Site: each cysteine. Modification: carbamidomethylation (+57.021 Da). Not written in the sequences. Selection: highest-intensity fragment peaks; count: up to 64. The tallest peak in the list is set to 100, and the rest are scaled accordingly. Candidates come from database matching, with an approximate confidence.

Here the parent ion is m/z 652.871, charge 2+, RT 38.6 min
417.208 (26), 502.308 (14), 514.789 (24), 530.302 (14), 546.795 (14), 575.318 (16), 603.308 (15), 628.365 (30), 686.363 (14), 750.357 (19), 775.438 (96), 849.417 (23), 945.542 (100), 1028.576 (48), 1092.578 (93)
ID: IVM[Oxidation]GLFGEVVPK (90%)
Molecular formula: C61H101N13O16S
Explained intensity: 79%
Cleavages seen: 4 of 11
Measured neutral mass: 1303.727 Da
Residues the ladder does not order: I1-V2, G4-L5, G7-K12
Peak identities: y6 (628.365) | y7 (775.438) | y9 (945.542) | y10 (1092.578) | y10^2+ (546.795) | b5 (530.302) | y10-CH4SO (1028.576) | y10-CH4SO^2+ (514.789) | a5 (502.308)

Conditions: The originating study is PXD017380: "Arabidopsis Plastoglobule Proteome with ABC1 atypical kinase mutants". The sample analysed here came from Arabidopsis thaliana. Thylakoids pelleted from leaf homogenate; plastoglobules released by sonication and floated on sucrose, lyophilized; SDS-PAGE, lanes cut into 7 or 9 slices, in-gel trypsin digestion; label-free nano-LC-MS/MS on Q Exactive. The sample: strain: Col-0; time: 2.5 weeks growth; medium: soil, 16 hour photoperiod. The peptides come from proteins digested with trypsin. MS instrument: Q Exactive.